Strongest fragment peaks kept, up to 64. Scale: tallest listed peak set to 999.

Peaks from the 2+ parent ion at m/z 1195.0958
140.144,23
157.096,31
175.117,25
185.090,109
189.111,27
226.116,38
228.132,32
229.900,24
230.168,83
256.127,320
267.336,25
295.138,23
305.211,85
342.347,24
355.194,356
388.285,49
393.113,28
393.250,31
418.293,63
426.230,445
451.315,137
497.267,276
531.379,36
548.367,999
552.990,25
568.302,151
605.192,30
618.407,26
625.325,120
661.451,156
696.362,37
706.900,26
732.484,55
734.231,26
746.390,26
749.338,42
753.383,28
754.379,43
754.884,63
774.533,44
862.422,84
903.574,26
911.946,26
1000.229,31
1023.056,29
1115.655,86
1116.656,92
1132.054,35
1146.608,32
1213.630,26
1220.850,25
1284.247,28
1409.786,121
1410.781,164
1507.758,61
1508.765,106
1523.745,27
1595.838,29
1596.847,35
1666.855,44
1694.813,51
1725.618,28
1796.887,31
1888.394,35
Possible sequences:
#1 [Acetyl]-AAAVAAAGAGEPQS[Phospho]PDELLPK[TMTpro], 99%
PTMs: acetylation on the N-terminus, phosphorylation on S14 and a TMTpro tag on K21; Chemical formula: C95[13C]7H167N24[15N]2O37P; Calculated monoisotopic mass: 2388.1899 Da; Measured neutral mass: 2388.177 Da
Matched peaks:
a2: 157.10
b2: 185.09
int(PQ): 226.12
a3: 228.13
b3: 256.13
tag ion: 305.21
b4: 355.19
int(PQS[Phospho]): 393.11
b5: 426.23
y1: 451.32
b6: 497.27
y2: 548.37
b7: 568.30
int(PQS[Phospho]PD): 605.19
b8: 625.33
y3: 661.45
b9: 696.36
int(PQS[Phospho]PDE): 734.23
b10: 753.38
y10^2: 754.38
y10^2 iso1: 754.88
y4: 774.53
y5: 903.57
y7: 1115.66
y7 iso1: 1116.66
y10-H3PO4: 1409.79
y10-H3PO4 iso1: 1410.78
y10: 1507.76
y10 iso1: 1508.77
y12-H3PO4: 1595.84
y12-H3PO4 iso1: 1596.85

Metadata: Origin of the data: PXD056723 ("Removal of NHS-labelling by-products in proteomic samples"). Species in the dataset: Homo sapiens and Bos taurus. Recorded for this sample: strain: Expi293; material: cell line tryptic peptides; treatment: pooled quench conditions; extract: phosphopeptide enriched (Zr IMAC); pooled channels: Tris, hydroxylamine, methylamine quench. Protein cleavage by trypsin. Acquired on Orbitrap Ascend with HCD.